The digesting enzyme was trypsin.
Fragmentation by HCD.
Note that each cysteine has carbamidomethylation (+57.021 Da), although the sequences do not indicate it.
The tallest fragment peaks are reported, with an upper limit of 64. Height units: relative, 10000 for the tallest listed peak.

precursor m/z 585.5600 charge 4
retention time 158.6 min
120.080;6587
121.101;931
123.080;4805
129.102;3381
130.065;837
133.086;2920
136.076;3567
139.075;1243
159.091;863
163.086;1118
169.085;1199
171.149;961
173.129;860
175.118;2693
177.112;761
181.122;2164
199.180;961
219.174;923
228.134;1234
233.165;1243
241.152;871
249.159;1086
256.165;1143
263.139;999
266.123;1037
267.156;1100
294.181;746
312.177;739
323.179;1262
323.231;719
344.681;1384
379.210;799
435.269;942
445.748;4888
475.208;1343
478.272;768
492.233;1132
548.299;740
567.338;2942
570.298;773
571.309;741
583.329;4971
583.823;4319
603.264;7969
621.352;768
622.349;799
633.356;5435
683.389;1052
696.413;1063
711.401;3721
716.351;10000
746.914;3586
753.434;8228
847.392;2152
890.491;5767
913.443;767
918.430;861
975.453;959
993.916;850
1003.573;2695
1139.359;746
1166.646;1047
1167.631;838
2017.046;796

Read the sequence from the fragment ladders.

A precursor at m/z 585.5600 with charge 4+ means a neutral mass of 2338.211 Da.

y ions, from the C-terminus, starting at water plus a proton (19.018):
y1 175.118: +156.100 = R
y2 312.177: +137.059 = H
y(n) 583.329: +271.152 = a gap (residues unknown)
y(n) 696.413: +113.084 = L/I
y(n) 753.434: +57.021 = G
y(n) 890.491: +137.057 = H
y(n) 1003.573: +113.082 = L/I
y(n) 1166.646: +163.073 = Y
What is left from the last y ion to MH+: 1172.57 = a gap (residues unknown)

The b ladder begins at 1.007 (a proton) and is read from the N-terminus:
b(n) 475.208: +474.201 = a gap (residues unknown)
b(n) 603.264: +128.056 = Q
b(n) 716.351: +113.087 = L/I
b(n) 847.392: +131.041 = M
b(n) 918.430: +71.038 = A
b(n) 975.453: +57.023 = G

From b 975.453, y 1166.646 and the neutral mass: 198.13 = a mass that would fit V + V

From these steps alone: <gap 474.201>QLMAG<gap 198.13>YLHGL<gap 271.152>HR. Each L may be isoleucine.

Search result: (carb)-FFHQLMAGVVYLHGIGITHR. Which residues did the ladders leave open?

(carb)-FFH accounts for the 474.201 gap (calc. 474.202).
VV accounts for the 198.13 gap (calc. 198.137).
GIT accounts for the 271.152 gap (calc. 271.153).
Whole peptide: calculated 2338.216 Da, measured 2338.211.

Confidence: high, 99%
Peaks accounted for: 120.080 [Imm-F] | 136.076 [Imm-Y] | 163.086 [a1] | 175.118 [y1] | 228.134 [internal-AGV] | 256.165 [internal-GVV] | 263.139 [internal-VY] | 266.123 [internal-HQ] | 312.177 [y2] | 379.210 [internal-HQL] | 445.748 [y8++] | 475.208 [b3] | 583.329 [y5] | 583.823 [y10++] | 603.264 [b4] | 622.349 [y17+++] | 633.356 [y11++] | 696.413 [y6] | 711.401 [y13++] | 716.351 [b5] | 746.914 [y14++] | 753.434 [y7] | 847.392 [b6] | 890.491 [y8] | 918.430 [b7] | 975.453 [b8] | 1003.573 [y9] | 1166.646 [y10]